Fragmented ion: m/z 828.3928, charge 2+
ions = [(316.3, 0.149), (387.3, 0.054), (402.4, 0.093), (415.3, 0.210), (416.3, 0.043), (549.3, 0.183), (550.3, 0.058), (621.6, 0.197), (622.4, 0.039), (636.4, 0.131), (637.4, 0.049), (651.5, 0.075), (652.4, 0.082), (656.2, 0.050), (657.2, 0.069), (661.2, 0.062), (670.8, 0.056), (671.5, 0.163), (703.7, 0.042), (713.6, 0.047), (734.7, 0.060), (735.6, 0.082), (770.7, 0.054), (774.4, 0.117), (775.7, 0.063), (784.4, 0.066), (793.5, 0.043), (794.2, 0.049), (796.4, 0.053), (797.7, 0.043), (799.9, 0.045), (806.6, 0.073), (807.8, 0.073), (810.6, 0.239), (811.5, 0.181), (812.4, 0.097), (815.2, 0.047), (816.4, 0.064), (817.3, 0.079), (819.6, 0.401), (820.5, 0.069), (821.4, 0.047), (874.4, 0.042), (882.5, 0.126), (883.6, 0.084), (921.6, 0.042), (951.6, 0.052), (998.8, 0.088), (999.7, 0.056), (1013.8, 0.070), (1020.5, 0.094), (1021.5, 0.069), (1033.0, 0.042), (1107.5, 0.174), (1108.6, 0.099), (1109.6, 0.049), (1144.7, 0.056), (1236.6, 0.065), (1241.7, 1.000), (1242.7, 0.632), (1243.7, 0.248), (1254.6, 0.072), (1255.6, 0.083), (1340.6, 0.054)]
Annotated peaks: [(316.3, "b3"), (387.3, "a4"), (402.4, "y4"), (415.3, "b4"), (416.3, "b4 M+1"), (549.3, "y5"), (550.3, "y5 M+1"), (621.6, "y11^2"), (636.4, "y6"), (637.4, "y6 M+1"), (735.6, "y13^2 or y7"), (774.4, "b7"), (819.6, "precursor-18^2"), (882.5, "y8"), (883.6, "y8 M+1"), (921.6, "b8"), (1020.5, "b9"), (1021.5, "b9 M+1"), (1107.5, "b10"), (1108.6, "b10 M+1"), (1144.7, "y10"), (1236.6, "b11-18"), (1241.7, "y11"), (1242.7, "y11 M+1"), (1254.6, "b11")]
Proposed sequence: DAEVPMMFVSFPSAK
Estimated confidence: 99%
PTMs: none
Formula: C75H114N16O22S2
Calculated mass: 1654.7735 Da
Explained intensity: 59%

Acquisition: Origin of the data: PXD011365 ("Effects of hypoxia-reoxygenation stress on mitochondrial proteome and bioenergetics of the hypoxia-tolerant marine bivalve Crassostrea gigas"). Derived from Magallana gigas. The sample: material: gill mitochondria; extract: phosphoprotein-enriched mitochondrial proteins. Cleaved with trypsin. Low-resolution MS/MS; allow 0.5 m/z on fragment masses.